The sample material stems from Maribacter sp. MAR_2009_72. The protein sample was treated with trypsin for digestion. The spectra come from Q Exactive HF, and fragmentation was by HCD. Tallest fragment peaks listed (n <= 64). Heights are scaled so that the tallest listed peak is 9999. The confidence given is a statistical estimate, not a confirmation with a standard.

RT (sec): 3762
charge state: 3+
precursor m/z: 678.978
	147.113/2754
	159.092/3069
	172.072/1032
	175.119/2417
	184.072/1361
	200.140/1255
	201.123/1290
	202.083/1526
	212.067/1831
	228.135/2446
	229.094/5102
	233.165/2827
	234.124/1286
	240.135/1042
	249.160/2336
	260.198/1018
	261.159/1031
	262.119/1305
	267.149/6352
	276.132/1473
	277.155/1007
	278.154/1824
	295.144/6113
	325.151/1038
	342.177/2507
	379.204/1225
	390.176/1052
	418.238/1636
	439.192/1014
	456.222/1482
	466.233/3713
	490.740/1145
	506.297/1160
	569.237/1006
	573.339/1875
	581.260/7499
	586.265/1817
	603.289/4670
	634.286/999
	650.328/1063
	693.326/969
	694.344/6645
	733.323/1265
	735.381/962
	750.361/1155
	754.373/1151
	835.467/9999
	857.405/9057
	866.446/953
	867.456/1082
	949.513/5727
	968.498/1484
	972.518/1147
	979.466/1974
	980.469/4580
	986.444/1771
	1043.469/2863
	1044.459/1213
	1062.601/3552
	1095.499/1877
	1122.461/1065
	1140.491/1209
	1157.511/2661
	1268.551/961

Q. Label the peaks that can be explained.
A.
- 147.113: y1
- 278.154: y2
- 379.204: y3
- 466.233: y4
- 581.260: y5
- 694.344: y6
- 857.405: y7
- 986.444: y8
- 1043.469: y9
- 1157.511: y10
- 229.094: b2
- 342.177: b3
- 456.222: b4
- 603.289: b5
- 750.361: b6
- 1140.491: y10-NH3
- 1268.551: y11-NH3
- 634.286: y11-H2O^2
- 212.067: b2-NH3
- 325.151: b3-NH3
- 439.192: b4-NH3
- 586.265: b5-NH3
- 733.323: b6-NH3
- 172.072: internal NG
- 200.140: internal NL-CO
- 228.135: internal NL
- 234.124: internal NF-CO
- 249.160: internal YI-CO
- 262.119: internal NF
- 267.149: internal FF-CO
- 276.132: internal FQ
- 277.155: internal YI
- 295.144: internal FF
- 390.176: internal FQN

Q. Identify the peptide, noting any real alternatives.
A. NNLNFFQNGEYIDSTMK
ID confidence: almost certain

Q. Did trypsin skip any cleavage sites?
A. Count: 0.

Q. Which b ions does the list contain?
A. b2, b3, b4, b5 and b6.